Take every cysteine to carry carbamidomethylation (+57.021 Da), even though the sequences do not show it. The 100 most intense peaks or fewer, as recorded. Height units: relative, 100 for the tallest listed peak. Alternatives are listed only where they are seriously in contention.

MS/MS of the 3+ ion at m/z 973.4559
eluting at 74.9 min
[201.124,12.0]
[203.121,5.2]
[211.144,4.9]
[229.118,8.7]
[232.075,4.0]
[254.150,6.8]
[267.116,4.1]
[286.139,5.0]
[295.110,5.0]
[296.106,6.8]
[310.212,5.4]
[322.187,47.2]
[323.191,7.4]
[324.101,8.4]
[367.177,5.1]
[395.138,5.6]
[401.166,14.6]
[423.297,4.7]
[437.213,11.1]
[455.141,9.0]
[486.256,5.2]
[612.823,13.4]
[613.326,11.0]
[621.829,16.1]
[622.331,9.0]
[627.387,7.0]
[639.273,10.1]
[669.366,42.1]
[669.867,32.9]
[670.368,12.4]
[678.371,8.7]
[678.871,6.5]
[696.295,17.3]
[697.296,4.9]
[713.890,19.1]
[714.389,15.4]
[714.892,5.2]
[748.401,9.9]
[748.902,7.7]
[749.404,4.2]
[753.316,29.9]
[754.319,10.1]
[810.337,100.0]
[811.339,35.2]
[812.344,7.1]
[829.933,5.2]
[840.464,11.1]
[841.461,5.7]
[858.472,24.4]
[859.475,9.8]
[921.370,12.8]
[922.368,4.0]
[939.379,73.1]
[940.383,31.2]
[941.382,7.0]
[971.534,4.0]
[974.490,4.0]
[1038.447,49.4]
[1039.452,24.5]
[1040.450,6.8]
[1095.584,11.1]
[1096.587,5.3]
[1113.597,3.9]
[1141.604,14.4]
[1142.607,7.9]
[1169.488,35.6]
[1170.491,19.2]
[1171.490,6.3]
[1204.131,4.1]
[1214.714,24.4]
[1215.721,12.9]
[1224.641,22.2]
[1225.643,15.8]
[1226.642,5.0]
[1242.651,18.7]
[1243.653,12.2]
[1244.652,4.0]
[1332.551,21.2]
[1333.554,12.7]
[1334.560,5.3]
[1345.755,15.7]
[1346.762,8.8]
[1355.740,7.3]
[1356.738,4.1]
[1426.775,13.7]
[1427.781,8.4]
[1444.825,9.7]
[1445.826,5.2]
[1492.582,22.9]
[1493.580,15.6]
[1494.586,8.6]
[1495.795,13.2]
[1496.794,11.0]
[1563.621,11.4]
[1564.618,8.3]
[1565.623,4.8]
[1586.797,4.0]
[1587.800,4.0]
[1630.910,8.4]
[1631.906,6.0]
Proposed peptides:
1. VPLIGFSGSPWTLACYMVEGGGSDDFR - 0.98
Modified residues: only the fixed ones; Molecular formula: C131H192N32O40S2; Precursor mass error: +1.5 ppm; Intensity explained: 70%; Backbone bonds with an ion: 18 of 26; Protein: Uroporphyrinogen decarboxylase (hemE, Q0K5N1); Protein positions: 142-168; Protein's organism: Cupriavidus necator; Observed mass: 2917.346 Da; Order not shown by the fragments: V1-L3, G5-F6, S7-S9, P10-W11, S23-D24, F26-R27
Identified fragments:
mz,ion
810.34,y8
939.38,y9
1038.45,y10
322.19,y2
1169.49,y11
811.34,y8 13C
940.38,y9 13C
753.32,y7
1039.45,y10 13C
858.47,b9
1492.58,y13
1224.64,b12-H2O
1332.55,y12
1170.49,y11 13C
1242.65,b12
696.30,y6
1225.64,b12-H2O 13C
1493.58,y13 13C
1141.60,b11
1426.78,b14
921.37,y9-H2O
1333.55,y12 13C
1243.65,b12 13C
201.12,internal-VE-CO
1563.62,y14
840.46,b9-H2O
437.21,y3
754.32,y7 13C
639.27,y5
859.48,b9 13C
455.14,internal-CYM
229.12,internal-VE
1494.59,y13 13C2
324.10,internal-CY
1427.78,b14 13C
1564.62,y14 13C
1142.61,b11 13C
323.19,y2 13C
1355.74,b13
812.34,y8 13C2
627.39,b6
941.38,y9 13C2
1040.45,y10 13C2
296.11,internal-CY-CO
1171.49,y11 13C2
841.46,b9-H2O 13C
395.14,internal-ACY
310.21,b3
1334.56,y12 13C2
286.14,internal-VEG
1226.64,b12-H2O 13C2
295.11,internal-YM
211.14,internal-PL
697.30,y6 13C
1565.62,y14 13C2
423.30,b4
1356.74,b13 13C
267.12,internal-YM-CO
1244.65,b12 13C2
1586.80,b15
232.08,internal-AC
1587.80,b15 13C
922.37,y9-H2O 13C

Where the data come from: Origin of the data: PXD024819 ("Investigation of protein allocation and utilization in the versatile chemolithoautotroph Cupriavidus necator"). The analysed material came from Cupriavidus necator H16. The sample: strain: H16 (DSM 428); genome: GCA_000009285.2; material: whole cells; setting: chemostat steady state; medium: minimal medium, ammonium limitation (fructose carbon source); dilution rate: 0.20 per hour. Enzymatic digestion was performed using trypsin. MS instrument: Q Exactive HF | fragmentation: HCD.